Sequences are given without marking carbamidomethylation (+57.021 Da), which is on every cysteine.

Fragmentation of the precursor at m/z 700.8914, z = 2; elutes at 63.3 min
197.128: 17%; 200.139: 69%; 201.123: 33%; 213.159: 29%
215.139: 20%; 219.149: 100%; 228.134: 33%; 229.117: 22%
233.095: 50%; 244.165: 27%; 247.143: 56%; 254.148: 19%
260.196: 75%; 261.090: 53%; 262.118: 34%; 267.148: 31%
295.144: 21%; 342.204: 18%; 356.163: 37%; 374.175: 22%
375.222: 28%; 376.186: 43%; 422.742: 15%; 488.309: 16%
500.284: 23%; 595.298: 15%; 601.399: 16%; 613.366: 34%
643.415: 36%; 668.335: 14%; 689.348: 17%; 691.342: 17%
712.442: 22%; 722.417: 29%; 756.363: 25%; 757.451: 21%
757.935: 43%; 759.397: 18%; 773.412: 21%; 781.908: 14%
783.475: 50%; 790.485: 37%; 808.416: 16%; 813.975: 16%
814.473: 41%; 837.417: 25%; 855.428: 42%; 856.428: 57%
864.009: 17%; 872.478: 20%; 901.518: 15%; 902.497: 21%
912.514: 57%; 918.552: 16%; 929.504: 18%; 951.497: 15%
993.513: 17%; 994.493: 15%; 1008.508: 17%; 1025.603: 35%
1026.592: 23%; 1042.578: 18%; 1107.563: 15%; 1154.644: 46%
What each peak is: [(244.165, "y2 +PK"), (500.284, "y5 +ANA"), (613.366, "y6 +L"), (712.442, "y7 +V"), (783.475, "y8 +A"), (912.514, "y9 +E"), (1025.603, "y10 +L"), (1154.644, "y11 +E"), (247.143, "b2 +FV"), (376.186, "b3 +E"), (689.348, "b6 +LEA"), (901.518, "b8 +VL"), (219.149, "a2"), (342.204, "internal VEL")]
Leading candidate: FVELEAVLANAPK
Est. probability: 0.99
Share of listed intensity explained: 29% | Bonds covered: 8 of 12 | Protein: Uncharacterized protein (PHATRDRAFT_34270, B7FVK0) | Precursor neutral mass: 1399.768 Da | Residues the ladder does not order: F1-V2, A9-A11, P12-K13

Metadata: Sample source (organism): Phaeodactylum tricornutum. Experimental condition: material: cells. The digesting enzyme was trypsin. Tandem mass spectra were obtained on Q Exactive Plus.